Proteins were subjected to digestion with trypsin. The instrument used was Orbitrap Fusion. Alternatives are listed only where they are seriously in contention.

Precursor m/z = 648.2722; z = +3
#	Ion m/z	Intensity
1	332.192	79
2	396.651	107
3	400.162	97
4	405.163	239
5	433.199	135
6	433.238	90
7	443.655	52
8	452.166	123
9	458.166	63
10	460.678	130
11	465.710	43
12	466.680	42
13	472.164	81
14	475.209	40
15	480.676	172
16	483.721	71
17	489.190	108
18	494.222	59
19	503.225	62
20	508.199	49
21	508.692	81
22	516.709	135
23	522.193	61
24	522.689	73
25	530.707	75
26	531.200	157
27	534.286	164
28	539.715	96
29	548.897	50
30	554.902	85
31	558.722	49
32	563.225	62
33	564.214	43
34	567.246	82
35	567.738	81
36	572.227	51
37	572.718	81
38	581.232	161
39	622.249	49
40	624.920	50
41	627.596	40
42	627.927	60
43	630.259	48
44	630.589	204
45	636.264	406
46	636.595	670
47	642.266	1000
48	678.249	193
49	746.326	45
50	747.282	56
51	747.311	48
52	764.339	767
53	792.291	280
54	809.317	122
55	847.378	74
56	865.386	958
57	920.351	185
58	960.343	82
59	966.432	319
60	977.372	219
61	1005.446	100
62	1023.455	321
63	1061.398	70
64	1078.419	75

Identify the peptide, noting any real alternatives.
FDHYDNQGTTDDTTGQK
Confidence in the match: 99%

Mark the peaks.
332.192 -> y3, 396.651 -> b6^2, 400.162 -> b3, 433.199 -> y8^2, 433.238 -> y4, 452.166 -> b7-NH3^2, 460.678 -> b7^2, 475.209 -> y9-NH3^2, 480.676 -> b8-NH3^2, 483.721 -> y9^2, 489.190 -> b8^2, 503.225 -> y10-H2O^2, 530.707 -> b9-H2O^2, 531.200 -> b9-NH3^2, 534.286 -> y5, 539.715 -> b9^2, 563.225 -> b4, 581.232 -> b10-H2O^2, 642.266 -> prec-H2O^3, 678.249 -> b5, 746.326 -> y7-H2O, 747.282 -> b13-NH3^2, 747.311 -> y7-NH3, 764.339 -> y7, 792.291 -> b6, 847.378 -> y8-H2O, 865.386 -> y8, 920.351 -> b7, 960.343 -> b8-NH3, 966.432 -> y9, 977.372 -> b8, 1005.446 -> y10-H2O, 1023.455 -> y10, 1061.398 -> b9-NH3, 1078.419 -> b9

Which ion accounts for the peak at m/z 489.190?
m/z 489.190 = b8^2; the first 8 residues (FDHYDNQG), charge 2+.

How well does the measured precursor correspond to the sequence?
The error is -1.5 ppm, given a calculated m/z of 648.2732.